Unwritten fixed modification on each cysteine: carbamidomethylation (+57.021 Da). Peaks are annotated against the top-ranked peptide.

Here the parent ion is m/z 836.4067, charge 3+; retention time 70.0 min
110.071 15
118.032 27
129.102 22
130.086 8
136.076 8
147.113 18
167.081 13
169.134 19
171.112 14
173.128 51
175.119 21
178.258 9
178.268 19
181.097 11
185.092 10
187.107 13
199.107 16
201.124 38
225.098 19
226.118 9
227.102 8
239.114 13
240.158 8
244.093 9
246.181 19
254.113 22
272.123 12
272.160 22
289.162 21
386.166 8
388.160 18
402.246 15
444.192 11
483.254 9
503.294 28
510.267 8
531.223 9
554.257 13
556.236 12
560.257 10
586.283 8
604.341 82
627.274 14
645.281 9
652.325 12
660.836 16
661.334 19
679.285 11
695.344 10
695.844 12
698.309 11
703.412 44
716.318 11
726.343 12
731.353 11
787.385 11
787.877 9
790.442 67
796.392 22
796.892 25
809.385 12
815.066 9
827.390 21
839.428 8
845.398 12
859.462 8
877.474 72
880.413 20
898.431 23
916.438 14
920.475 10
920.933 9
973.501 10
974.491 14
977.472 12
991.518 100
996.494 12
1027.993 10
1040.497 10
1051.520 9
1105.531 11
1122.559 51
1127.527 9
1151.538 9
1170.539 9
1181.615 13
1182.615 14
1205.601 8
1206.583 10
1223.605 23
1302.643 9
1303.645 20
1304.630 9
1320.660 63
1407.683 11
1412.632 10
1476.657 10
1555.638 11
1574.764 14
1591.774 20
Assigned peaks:
  175.12 y1 +R
  289.16 y2 +N
  402.25 y3 +I
  503.29 y4 +T
  604.34 y5 +T
  703.41 y6 +V
  790.44 y7 +S
  877.47 y8 +S
  991.52 y9 +N
  1122.56 y10 +M
  1223.61 y11 +T
  1320.66 y12 +P
  660.84 y12^2
  1407.68 y13 +S
  1591.77 y15 +PS
  796.39 y15^2
  201.12 b2 +TV
  272.16 b3 +A
  586.28 b6 +ADQ
  845.40 b9 +SAT
  916.44 b10 +A
  859.46 y8-H2O
  973.50 y9-H2O
  974.49 y9-NH3
  1105.53 y10-NH3
  1205.60 y11-H2O
  1206.58 y11-NH3
  1302.64 y12-H2O
  652.33 y12-NH3^2
  695.34 y13-H2O^2
  787.39 y15-H2O^2
  787.88 y15-NH3^2
  726.34 b8-H2O
  827.39 b9-H2O
  898.43 b10-H2O
  1170.54 b13-NH3
  173.13 a2
  167.08 PS-H2O internal
  171.11 VA internal
  181.10 PT-H2O internal
  185.09 PS internal
  187.11 SV internal
  199.11 PT internal
  244.09 DQ internal
  254.11 PSS-H2O internal
  272.12 PSS internal
  386.17 AADQ internal
  444.19 PTMN internal
  531.22 PTMNS internal
  661.33 y12^2 iso1
  695.84 y13-H2O^2 iso1
  796.89 y15^2 iso1
ID: TVAADQSATAPSSPTMNSSVTTINR - 99%
Mods: none; Backbone bonds with an ion: 18 of 24; Species: Saccharomyces cerevisiae; Observed mass: 2506.198 Da

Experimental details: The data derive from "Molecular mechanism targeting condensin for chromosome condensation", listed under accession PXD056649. This sample is of Saccharomyces cerevisiae origin. Recorded for this sample: material: recombinant full-length Sgo1 with condensin holo-complex; treatment: BS3 crosslinking; extract: gel band, GluC then trypsin digest. Protein digestion was performed with trypsin. What were the spectra measured on? Orbitrap Fusion Lumos.